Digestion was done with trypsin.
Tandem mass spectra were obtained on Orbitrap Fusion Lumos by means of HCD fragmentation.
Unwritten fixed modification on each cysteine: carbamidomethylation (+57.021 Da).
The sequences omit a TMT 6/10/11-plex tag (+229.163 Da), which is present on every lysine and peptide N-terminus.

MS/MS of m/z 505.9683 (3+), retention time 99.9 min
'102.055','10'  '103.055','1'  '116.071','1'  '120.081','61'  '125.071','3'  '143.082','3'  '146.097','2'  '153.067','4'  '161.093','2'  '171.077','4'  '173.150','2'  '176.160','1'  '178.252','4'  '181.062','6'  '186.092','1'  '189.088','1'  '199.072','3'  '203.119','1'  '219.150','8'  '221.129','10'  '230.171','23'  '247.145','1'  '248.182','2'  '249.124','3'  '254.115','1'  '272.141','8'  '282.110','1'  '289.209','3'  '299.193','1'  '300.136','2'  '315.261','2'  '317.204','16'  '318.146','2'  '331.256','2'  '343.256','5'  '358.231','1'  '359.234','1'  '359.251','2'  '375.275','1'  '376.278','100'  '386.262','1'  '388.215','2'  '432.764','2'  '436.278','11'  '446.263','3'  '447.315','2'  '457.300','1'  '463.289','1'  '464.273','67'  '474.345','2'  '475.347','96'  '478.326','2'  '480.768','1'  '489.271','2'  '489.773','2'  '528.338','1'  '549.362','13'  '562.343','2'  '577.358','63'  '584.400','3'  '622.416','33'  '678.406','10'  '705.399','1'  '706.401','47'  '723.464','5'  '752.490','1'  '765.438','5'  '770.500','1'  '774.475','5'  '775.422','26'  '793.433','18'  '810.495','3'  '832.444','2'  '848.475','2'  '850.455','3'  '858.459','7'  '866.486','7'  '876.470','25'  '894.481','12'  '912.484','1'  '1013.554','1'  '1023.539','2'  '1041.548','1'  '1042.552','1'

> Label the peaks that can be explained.
y1: 376.278
y2: 475.347
b2: 464.273
b3: 577.358
Imm-F: 120.081
b4: 706.401
y3: 622.416
b5-H2O: 775.422
b6-H2O: 876.470
intact tag: 230.171
b5: 793.433
b1: 317.204
a3: 549.362
b6: 894.481
a2: 436.278
int TF-CO: 221.129
Imm-E: 102.055
a4: 678.406
int FV-CO: 219.150
a6: 866.486
y4: 723.464
a5: 765.438
int ST-H2O: 171.077
b2-H2O: 446.263
y5: 810.495
a1: 289.209
int TF: 249.124
y1-NH3: 359.251
int ST-CO: 161.093
b7-H2O: 1023.539
a7: 1013.554
int FV: 247.145
b7 13C: 1042.552
int ST: 189.088
b7: 1041.548

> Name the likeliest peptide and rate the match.
SFLESTFVK
Match probability: 99%

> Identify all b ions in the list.
b1, b2, b3, b4, b5, b6 and b7.

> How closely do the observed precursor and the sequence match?
Expected m/z 505.9656; deviation +5.3 ppm.

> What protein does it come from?
CRISPR-associated protein TM1801 (Dhaf_2185, B8FSK8), residues 104 to 112.